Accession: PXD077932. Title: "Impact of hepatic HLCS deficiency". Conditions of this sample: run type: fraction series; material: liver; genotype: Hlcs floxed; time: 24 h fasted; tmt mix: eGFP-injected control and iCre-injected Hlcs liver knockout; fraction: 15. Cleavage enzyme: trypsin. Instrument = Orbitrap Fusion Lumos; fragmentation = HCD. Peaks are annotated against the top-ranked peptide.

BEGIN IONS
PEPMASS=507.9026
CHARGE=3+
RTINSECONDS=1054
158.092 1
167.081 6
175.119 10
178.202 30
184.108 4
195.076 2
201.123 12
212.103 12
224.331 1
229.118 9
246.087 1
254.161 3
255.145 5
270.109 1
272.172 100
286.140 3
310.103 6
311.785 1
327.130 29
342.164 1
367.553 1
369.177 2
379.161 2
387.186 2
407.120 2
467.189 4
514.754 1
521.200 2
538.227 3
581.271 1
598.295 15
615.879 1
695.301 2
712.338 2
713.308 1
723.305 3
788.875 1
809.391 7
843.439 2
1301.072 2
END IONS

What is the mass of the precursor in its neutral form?
1520.686 Da, where the mass equals 3 times (m/z − 1.00728).

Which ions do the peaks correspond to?
y1 +R	175.12
y2 +P	272.17
y6	712.34
y7 +P	809.39
b2 +VE	229.12
b3 +G	286.14
b4 +T	387.19
b7 +PND	713.31
y1-NH3	158.09
y2-H2O	254.16
y2-NH3	255.15
y5-NH3	581.27
b4-H2O	369.18
b7-H2O	695.30
a2	201.12
internal PN-CO	184.11
internal PN	212.10
internal PND	327.13
internal PNDPN	538.23

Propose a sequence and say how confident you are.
{"VEGTPNDPNPNDPR": "very strong"}

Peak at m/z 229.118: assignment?
What appears at m/z 229.118 is b2, namely the first 2 residues (VE), charge 1+.